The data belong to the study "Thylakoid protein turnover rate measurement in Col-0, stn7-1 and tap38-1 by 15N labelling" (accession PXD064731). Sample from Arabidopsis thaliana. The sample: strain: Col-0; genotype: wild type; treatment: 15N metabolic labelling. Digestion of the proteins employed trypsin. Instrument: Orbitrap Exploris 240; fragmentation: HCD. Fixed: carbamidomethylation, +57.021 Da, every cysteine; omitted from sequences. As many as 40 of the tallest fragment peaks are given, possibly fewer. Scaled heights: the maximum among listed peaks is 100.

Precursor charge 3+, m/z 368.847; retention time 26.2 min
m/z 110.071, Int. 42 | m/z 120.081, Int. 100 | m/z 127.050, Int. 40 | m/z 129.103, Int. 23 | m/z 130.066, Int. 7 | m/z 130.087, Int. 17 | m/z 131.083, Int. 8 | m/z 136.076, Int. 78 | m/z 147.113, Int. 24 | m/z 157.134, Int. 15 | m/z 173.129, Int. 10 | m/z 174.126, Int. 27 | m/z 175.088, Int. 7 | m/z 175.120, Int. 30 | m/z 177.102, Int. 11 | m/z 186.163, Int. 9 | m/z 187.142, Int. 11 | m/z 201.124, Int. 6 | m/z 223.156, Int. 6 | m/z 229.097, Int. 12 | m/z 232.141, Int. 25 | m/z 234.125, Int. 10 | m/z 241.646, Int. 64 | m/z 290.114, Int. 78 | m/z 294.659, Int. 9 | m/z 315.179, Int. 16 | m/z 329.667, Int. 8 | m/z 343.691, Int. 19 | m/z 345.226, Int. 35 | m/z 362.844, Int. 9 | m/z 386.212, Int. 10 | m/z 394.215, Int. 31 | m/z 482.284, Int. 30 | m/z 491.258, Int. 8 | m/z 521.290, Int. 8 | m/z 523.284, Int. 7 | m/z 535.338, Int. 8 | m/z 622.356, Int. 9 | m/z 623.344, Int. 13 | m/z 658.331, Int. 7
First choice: D(-h2o)GYTGFHIGR
Match confidence: 85%
Runners-up: n/a
PTMs: dehydration on D1
Formula: C50H69N15O14
Bond coverage: 7 of 9
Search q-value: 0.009
Assigned peaks: Imm-H at 110.071, Imm-F at 120.081, a2 at 127.050, Imm-Y at 136.076, y1 at 175.120, y2 at 232.141, y4^2+ at 241.646, a3 at 290.114, y5^2+ at 315.179, y6^2+ at 343.691, y3 at 345.226, p-H2O^3+ at 362.844, y7^2+ at 394.215, y4 at 482.284